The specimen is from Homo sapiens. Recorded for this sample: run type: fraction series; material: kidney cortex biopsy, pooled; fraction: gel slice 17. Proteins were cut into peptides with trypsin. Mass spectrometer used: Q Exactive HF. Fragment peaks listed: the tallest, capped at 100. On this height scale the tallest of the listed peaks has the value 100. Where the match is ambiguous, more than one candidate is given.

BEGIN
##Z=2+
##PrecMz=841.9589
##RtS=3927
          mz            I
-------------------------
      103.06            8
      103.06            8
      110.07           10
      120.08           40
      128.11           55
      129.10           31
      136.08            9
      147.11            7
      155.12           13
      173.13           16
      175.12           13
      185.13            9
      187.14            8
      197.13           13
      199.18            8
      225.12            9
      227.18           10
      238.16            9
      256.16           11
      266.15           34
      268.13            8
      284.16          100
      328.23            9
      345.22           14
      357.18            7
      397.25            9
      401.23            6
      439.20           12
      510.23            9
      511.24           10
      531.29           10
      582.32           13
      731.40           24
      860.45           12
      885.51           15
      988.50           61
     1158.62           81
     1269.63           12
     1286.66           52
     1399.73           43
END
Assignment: [Acetyl]-LQIQGLQESLGEGIR
Conf.: 0.80
Competing matches: nothing close
Annotated peaks: {"a1": 128.11, "y1": 175.12, "a2": 256.16, "b2-H2O": 266.15, "b2": 284.16, "y3": 345.22, "b3": 397.25, "y5": 531.29, "b5": 582.32, "y7": 731.40, "y8": 860.45, "y9": 988.50, "y11": 1158.62, "y12-NH3": 1269.63, "y12": 1286.66, "y13": 1399.73}